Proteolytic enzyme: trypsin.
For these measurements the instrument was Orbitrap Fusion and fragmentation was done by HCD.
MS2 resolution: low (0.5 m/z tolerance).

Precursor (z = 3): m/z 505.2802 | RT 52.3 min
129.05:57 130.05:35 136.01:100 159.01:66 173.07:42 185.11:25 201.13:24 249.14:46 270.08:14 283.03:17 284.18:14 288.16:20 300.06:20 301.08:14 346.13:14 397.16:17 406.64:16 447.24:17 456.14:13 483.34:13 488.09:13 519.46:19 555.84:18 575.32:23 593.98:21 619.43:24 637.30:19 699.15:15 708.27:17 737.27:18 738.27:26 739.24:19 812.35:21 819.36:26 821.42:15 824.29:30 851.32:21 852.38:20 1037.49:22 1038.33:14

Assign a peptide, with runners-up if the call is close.
LYSLSVLYKGENK
ID confidence: almost certain
Also possible: none

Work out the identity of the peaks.
136.01 is immonium Y, 129.05 is y1-18, 249.14 is a2, 738.27 is y6, 619.43 is y11^2, 575.32 is y5, 1037.49 is y9, 851.32 is y7, 288.16 is y5^2, 519.46 is y9^2, 447.24 is y4, 1038.33 is y9 13C, 346.13 is b3-18